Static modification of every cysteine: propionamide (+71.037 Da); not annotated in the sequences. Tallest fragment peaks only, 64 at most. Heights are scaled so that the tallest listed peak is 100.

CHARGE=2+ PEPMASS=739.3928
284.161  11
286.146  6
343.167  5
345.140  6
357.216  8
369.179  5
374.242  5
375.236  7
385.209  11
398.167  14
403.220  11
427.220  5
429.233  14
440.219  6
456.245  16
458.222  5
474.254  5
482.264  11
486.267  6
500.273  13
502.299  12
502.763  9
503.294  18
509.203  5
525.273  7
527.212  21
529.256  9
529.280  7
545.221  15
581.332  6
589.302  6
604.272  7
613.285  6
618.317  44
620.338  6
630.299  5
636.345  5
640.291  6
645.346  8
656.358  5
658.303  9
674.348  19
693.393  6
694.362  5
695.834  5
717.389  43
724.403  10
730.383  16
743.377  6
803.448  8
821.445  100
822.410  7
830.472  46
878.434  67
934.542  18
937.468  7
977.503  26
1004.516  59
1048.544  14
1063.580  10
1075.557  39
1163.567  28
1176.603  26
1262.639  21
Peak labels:
284.161: b3-H2O
375.236: y3
385.209: b4-H2O
403.220: b4
456.245: b5-H2O
474.254: b5
486.267: y4-NH3
502.763: y8++
503.294: y4
529.280: y9-H2O++
618.317: y5
630.299: b6-H2O
636.345: y11-H2O++
645.346: y11++
717.389: y6
730.383: parent-H2O++
743.377: b7-H2O
830.472: y7
1004.516: y8
1075.557: y9
1176.603: y10
Rank 1: TSLTACLVDQSLR
ID confidence: 99%
Modifications: only the fixed ones
Molecular formula: C61H108N18O22S
Mass error: +7.0 ppm
Intensity explained: 41%
Bond coverage: 9 of 12
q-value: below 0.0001
From protein: Thy-1 membrane glycoprotein (THY1, P04216)
Position in protein: 23-35
Observed mass: 1476.771 Da
Cleavage: one end was not made by the enzyme

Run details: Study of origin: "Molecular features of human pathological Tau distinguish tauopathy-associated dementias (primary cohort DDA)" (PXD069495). The sample was obtained from Homo sapiens. Sample conditions: material: cerebral cortex; clinical group: chronic traumatic encephalopathy; extract: sarkosyl-insoluble fraction. The peptides come from proteins digested with trypsin. Acquisition instrument: timsTOF Pro.